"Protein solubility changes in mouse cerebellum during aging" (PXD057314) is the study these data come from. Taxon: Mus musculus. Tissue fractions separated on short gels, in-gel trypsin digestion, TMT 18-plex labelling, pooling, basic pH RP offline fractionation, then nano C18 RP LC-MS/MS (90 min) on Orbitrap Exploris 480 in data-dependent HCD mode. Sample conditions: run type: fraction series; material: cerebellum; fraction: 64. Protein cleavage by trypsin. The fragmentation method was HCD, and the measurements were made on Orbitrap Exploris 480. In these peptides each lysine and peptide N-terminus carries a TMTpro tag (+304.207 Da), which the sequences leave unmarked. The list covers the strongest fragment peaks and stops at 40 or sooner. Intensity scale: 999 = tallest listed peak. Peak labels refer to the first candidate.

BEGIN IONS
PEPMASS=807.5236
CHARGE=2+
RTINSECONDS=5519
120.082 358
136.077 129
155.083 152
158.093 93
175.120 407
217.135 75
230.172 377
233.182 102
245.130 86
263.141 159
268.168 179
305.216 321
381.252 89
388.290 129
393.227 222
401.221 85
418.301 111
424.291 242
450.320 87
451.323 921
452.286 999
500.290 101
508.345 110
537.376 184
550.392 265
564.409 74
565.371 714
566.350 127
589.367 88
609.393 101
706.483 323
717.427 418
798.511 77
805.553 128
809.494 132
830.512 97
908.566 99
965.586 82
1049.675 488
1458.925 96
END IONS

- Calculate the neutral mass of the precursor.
  Evaluating 2 × (m/z − 1.00728) gives 1613.033 Da.

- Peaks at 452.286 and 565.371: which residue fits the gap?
  Delta = 113.085; match: leucine or isoleucine (L/I) (residue mass 113.084).

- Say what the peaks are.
  120.082: Imm-F
217.135: internal PF-CO
245.130: internal PF
305.216: tag ion
401.221: internal PFVG
424.291: a1
451.323: y1
452.286: b1
500.290: internal PFVGV
537.376: a2
550.392: y2
565.371: b2
706.483: y4
798.511: prec-H2O++
805.553: y5
809.494: b4
908.566: b5
965.586: b6
1049.675: y7

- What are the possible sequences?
  FIPFVGVVK (very strong, 99%)

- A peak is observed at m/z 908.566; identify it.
  m/z 908.566 = b5; the first 5 residues (FIPFV), charge 1+.

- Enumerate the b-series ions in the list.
  b1, b2, b4, b5 and b6.